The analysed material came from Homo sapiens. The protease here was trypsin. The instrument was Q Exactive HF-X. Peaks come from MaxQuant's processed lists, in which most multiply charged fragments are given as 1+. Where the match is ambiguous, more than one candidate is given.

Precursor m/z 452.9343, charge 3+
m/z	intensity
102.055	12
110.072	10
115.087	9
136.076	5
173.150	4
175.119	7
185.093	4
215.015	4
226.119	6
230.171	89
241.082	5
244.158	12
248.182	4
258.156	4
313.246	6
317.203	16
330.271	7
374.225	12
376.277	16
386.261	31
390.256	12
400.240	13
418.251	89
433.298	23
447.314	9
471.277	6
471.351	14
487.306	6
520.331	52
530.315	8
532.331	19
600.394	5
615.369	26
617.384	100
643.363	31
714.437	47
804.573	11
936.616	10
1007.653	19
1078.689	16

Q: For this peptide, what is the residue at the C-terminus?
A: K, that is, lysine.

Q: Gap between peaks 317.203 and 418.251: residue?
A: The observed gap, 101.048, agrees with the residue mass of threonine (T), 101.048.

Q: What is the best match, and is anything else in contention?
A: [TMT6plex]-STPQPPSGK[TMT6plex]
ID confidence: very strong, 99%

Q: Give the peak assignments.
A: 376.28 is y1+ | 433.30 is y2+ | 520.33 is y3+ | 617.38 is y4+ | 714.44 is y5+ | 317.20 is b1+ | 418.25 is b2+ | 643.36 is b4+ | 400.24 is b2-H2O+ | 390.26 is a2+ | 487.31 is a3+ | 615.37 is a4+ | 185.09 is internal PS | 226.12 is internal PQ | 230.17 is intact tag

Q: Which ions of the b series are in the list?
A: b1, b2 and b4.

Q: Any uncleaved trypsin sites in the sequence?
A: Zero.

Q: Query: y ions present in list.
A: y1, y2, y3, y4 and y5.